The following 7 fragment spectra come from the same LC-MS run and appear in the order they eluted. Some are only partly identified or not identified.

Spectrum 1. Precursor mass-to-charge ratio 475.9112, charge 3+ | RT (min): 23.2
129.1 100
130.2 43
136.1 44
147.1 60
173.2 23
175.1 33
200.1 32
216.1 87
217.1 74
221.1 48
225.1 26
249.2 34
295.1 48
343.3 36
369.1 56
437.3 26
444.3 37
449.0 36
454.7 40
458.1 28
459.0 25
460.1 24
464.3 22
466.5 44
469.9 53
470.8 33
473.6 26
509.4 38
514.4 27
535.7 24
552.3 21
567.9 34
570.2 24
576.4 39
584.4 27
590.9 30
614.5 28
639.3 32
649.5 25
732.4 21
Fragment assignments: 147.1 [y1]; 732.4 [y6]; 567.9 [y10^2]; 649.5 [y11^2]; 552.3 [b4]; 473.6 [b8^2]; 509.4 [b9^2]; 590.9 [b10^2]; 129.1 [y1-18]; 469.9 [p-18^3]; 136.1 [immonium Y]
Call: KYIM(ox)AADHAYVK (good, 90%)

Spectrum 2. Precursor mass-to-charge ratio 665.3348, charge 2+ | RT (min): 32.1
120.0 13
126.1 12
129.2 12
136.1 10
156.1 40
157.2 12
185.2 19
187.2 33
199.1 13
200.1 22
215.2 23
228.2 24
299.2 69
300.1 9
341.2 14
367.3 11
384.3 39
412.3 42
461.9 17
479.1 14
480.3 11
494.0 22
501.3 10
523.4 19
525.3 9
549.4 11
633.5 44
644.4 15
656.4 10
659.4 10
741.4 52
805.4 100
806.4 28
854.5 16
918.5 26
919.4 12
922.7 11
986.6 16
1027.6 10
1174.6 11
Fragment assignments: none made
Call: no reliable match

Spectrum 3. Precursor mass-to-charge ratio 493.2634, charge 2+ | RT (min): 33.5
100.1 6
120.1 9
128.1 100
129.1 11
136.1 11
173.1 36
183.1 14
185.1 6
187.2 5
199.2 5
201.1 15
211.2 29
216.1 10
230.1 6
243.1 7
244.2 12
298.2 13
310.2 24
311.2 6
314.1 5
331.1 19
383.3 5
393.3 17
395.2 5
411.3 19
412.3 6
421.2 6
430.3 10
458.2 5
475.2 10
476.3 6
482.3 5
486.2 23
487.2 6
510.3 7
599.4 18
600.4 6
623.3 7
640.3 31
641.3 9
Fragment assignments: none made
Call: unidentified

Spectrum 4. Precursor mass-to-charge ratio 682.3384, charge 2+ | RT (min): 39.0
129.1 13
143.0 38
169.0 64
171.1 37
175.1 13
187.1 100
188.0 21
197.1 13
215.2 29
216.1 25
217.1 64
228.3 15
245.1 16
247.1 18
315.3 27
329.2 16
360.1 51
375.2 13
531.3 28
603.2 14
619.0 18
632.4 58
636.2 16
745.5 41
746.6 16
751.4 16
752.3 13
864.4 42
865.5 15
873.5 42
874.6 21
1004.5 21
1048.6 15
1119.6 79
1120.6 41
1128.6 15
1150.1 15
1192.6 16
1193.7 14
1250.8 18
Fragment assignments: 175.1 [y1]; 531.3 [y4]; 632.4 [y5]; 745.5 [y6]; 873.5 [y7]; 1004.5 [y8]; 1119.6 [y9]; 1250.8 [y10]; 245.1 [b2]; 360.1 [b3]; 217.1 [a2]; 746.6 [y6 M+1]; 874.6 [y7 M+1]; 1120.6 [y9 M+1]
Call: LMDMQITNLER (firm, 99%)

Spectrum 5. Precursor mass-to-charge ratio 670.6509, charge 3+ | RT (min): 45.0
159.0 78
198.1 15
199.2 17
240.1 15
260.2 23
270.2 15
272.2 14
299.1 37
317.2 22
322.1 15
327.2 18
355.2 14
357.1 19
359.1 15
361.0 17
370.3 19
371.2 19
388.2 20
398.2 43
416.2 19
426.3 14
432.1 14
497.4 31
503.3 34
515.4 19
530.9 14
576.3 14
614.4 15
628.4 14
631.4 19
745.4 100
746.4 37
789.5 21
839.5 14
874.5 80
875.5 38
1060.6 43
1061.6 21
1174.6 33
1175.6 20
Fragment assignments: none made
Call: unknown

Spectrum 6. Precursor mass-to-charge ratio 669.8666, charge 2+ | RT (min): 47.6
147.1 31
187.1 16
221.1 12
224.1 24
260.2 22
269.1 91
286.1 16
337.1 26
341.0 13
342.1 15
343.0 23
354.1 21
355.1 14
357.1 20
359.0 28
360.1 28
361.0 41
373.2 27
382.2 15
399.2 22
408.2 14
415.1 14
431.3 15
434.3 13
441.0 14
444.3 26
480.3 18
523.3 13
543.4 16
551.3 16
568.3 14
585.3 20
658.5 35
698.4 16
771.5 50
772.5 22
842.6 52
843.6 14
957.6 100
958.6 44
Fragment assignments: none made
Call: no peptide assigned

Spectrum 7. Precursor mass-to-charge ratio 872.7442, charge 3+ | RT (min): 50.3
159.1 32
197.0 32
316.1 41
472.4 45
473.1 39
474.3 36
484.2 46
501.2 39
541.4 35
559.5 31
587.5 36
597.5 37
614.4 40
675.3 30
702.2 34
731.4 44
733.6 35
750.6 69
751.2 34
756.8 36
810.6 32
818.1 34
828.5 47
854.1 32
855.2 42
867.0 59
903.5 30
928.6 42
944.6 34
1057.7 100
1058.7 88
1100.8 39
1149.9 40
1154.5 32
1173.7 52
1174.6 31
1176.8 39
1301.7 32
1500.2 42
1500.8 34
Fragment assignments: none made
Call: unknown

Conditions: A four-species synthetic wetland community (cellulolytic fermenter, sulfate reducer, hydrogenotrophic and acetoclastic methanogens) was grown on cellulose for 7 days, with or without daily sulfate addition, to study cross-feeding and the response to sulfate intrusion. The sample: organism: Ruminiclostridium cellulolyticum + Desulfovibrio vulgaris + Methanospirillum hungatei + Methanosaeta concilii; strain: H10 + Hildenborough + JF-1 + GP6; material: cells (quad-culture cell pellet); medium: modified VM medium with 10 g/L cellulose. The protease used was trypsin. MS/MS on LTQ Orbitrap Elite, fragmentation by HCD. Low-resolution MS/MS; allow 0.5 m/z on fragment masses.